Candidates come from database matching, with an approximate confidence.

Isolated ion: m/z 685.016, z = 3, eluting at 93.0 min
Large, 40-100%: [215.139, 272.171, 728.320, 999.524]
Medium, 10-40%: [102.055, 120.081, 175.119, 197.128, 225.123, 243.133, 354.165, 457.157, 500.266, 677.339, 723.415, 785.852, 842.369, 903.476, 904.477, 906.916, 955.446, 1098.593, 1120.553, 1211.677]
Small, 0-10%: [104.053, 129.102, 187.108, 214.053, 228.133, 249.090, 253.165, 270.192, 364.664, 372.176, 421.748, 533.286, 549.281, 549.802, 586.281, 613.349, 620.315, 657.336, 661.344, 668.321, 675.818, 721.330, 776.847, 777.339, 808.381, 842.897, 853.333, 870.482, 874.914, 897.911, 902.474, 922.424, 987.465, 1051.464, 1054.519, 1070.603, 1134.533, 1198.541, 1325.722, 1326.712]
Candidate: IRPLQDFEVINPEDDPR
ID confidence: secure, 99%
Modified residues: none | Formula: C90H141N25O30 | Calculated monoisotopic mass: 2052.0276 Da | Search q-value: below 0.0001 | Observed mass: 2052.026 Da
Peak assignments:
mz,ion
102.055,imm E
120.081,imm F
175.119,y(1)
228.133,IN internal
253.165,b(2)-NH3
270.192,b(2)
272.171,y(2)
364.664,y(6)++
457.157,PEDD internal
500.266,b(8)++
549.802,b(9)++
723.415,b(6)
728.320,y(6)
842.369,y(7)
870.482,b(7)
955.446,y(8)
999.524,b(8)
1054.519,y(9)
1070.603,a(9)
1098.593,b(9)
1211.677,b(10)
1325.722,b(11)
Apparently also in the isolation window: EIELEDKFENMGAQM(+15.99)VR (3+), giving b(2) 243.133, b(3) 372.176, y(4) 549.281, y(5) 620.315, y(6) 677.339, y(7) 808.381, y(8) 922.424, y(9) 1051.464, y(10) 1198.541

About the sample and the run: Protease used: trypsin. Fragmentation was carried out by HCD, with Orbitrap Exploris 480 as the instrument.